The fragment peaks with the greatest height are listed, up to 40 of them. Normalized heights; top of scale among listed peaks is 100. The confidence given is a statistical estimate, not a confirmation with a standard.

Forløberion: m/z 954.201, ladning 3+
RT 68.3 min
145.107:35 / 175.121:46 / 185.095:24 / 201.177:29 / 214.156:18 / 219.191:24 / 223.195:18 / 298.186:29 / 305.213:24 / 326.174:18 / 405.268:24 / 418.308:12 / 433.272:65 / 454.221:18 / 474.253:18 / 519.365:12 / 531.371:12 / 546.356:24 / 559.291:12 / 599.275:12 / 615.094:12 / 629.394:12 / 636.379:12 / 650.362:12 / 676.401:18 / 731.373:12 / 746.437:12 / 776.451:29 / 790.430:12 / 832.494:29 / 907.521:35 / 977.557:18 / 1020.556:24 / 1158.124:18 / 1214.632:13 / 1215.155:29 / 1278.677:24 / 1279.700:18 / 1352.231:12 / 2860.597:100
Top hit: (+304.21)-QLTEMLPSILNQLGADSLTSLRR (0.90)
PTMs: an iTRAQ 8-plex tag on the N-terminus
Molecular formula: C116[13C]7H214N35[15N]O39S
Explained intensity: 43%
Bonds covered: 7 of 22
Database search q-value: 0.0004
Protein: Transcription factor BTF3 (BTF3, P20290)
Position in protein: 142-164
Organism: Homo sapiens
Marked peaks: 175.121 y1; 305.213 tag ion; 433.272 b1; 546.356 b2; 629.394 b3-H2O; 650.362 y12-NH3^2; 776.451 b4; 832.494 y7; 977.557 y18^2; 1020.556 b6; 1158.124 y21^2; 2860.597 precursor

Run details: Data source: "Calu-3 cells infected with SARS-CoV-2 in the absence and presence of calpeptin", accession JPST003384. This one is from Homo sapiens. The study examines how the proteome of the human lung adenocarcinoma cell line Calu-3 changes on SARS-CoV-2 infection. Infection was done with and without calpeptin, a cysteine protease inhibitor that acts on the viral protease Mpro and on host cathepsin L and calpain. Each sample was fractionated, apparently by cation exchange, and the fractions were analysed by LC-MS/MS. Experimental condition: strain: Calu-3; material: cells. Proteolysis: trypsin. Instrument for these spectra: TripleTOF 5600.